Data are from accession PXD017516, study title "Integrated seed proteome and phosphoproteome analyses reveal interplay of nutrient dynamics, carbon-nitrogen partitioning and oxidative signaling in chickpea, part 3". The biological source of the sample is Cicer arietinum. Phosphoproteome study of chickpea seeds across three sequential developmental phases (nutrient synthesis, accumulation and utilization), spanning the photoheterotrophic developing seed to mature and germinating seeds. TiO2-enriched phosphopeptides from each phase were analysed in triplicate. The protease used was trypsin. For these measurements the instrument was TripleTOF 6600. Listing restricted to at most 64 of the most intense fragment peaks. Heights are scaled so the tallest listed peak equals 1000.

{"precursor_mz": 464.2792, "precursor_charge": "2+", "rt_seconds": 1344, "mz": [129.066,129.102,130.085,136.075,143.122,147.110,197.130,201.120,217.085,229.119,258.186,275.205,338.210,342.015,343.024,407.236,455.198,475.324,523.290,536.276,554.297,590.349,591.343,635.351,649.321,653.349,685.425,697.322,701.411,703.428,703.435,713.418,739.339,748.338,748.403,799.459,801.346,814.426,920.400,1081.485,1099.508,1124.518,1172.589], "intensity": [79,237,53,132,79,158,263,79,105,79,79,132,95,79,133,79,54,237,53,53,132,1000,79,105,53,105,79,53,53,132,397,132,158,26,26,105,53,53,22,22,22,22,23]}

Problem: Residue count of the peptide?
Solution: It contains 8 residues.

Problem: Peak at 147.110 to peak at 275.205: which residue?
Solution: A difference of 128.095 is observed; it matches lysine (K), residue mass 128.095.

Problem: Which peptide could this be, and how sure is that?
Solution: [Gln->pyro-Glu]-QIIDTVKK, 0.98

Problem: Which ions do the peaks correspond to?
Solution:
- 129.10: y(1)-H2O+
- 130.09: y(1)-NH3+
- 147.11: y(1)+
- 197.13: a(2)+
- 229.12: internal ID
- 275.21: y(2)+
- 338.21: b(3)+
- 475.32: y(4)+
- 536.28: b(5)-H2O+
- 590.35: y(5)+
- 653.35: b(6)+
- 685.43: y(6)-H2O+
- 703.44: y(6)+